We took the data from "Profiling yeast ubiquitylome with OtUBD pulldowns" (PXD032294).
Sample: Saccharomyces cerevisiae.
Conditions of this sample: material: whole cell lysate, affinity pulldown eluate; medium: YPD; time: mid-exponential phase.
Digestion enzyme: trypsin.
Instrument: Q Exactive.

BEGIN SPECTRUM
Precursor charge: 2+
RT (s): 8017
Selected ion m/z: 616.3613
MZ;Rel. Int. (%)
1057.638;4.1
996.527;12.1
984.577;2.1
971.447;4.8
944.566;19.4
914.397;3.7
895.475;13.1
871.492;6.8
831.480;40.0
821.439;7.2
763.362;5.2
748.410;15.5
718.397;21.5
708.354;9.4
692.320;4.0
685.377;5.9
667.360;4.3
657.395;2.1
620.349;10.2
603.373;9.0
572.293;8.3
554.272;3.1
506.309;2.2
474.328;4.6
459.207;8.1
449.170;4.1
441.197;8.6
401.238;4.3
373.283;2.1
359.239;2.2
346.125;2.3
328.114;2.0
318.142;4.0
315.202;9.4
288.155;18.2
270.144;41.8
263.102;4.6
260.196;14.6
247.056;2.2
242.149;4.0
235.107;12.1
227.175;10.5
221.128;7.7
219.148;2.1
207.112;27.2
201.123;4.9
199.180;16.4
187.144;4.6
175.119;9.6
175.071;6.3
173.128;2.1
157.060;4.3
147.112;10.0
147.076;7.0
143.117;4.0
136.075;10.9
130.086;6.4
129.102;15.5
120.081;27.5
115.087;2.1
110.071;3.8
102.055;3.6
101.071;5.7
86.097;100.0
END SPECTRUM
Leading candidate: SSLLLDETLLK, probability 0.99
Modifications: none
Matched intensity: 58%
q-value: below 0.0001
Protein: Uncharacterized protein YBR071W (YBR071W, P38243)
Species: Saccharomyces cerevisiae
Observed mass: 1230.708 Da
Stretches of unproven order: none
Peak assignments: {"86.097": "immonium L/I", "270.144": "b3-H2O", "831.480": "y7", "718.397": "y6", "944.566": "y8", "288.155": "b3", "199.180": "internal-LL-CO", "129.102": "y1-H2O", "260.196": "y2", "227.175": "internal-LL", "147.112": "y1", "603.373": "y5", "459.207": "internal-LDET", "147.076": "a2", "130.086": "y1-NH3", "175.071": "b2", "201.123": "internal-SL", "474.328": "y4", "157.060": "b2-H2O", "401.238": "b4", "1057.638": "y9", "102.055": "immonium E", "346.125": "internal-DET", "373.283": "y3", "173.128": "internal-SL-CO", "328.114": "internal-DET-H2O"}
Apparently also in the isolation window: SFTFQNFALR/2 at m/z 615.82, with y1 175.119, b2 235.107, y3 359.239, y4 506.309, y5 620.349, y6 748.410, y7 895.475, y8 996.527